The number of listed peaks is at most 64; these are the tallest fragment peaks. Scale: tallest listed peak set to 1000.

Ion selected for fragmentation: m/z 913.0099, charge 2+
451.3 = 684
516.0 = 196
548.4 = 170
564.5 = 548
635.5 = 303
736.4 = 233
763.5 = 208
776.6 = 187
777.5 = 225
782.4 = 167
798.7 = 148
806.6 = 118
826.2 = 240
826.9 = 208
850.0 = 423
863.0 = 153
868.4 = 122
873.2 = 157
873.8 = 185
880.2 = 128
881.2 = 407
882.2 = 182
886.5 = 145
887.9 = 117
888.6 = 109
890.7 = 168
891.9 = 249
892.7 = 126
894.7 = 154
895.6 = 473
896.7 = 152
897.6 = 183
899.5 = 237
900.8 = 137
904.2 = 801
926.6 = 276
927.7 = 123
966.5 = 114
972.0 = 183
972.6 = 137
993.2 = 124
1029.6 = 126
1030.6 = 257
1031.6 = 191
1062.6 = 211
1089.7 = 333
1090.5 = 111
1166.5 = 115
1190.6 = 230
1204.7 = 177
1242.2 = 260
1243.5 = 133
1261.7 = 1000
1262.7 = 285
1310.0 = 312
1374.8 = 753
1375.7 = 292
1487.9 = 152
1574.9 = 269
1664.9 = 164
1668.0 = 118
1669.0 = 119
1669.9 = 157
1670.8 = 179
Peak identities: 451.3 = y1+ or b4+; 564.5 = y2+; 635.5 = y3+; 736.4 = b7+; 763.5 = y4+; 899.5 = b8+; 904.2 = precursor-H2O++; 926.6 = y5+; 927.7 = y5+ isotope; 1062.6 = b9+; 1089.7 = y6+; 1090.5 = y6+ isotope; 1190.6 = b10+; 1204.7 = y7+; 1261.7 = y8+; 1262.7 = y8+ isotope; 1374.8 = y9+; 1375.7 = y9+ isotope; 1487.9 = y10+; 1574.9 = y11+
Assignment: LHSLLGDYYQAIK(tmtpro) (high, 99%)
Mods: a TMTpro tag on K13
Molecular formula: C79[13C]7H134N18[15N]2O23
Precursor error: -2.9 ppm
Explained intensity: 47%
Protein's organism: Homo sapiens
Precursor neutral mass: 1824.005 Da
Order taken from the database: L1-H2, I12-K13

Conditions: The sample was taken from Homo sapiens. Recorded for this sample: strain: HEK293T; material: cultured cells; extract: AHA-labelled newly synthesized proteins, streptavidin enrichment. Digestion protease: trypsin. How were the spectra acquired? On Orbitrap Fusion Lumos, using CID. Expect fragment mass errors of up to 0.5 m/z.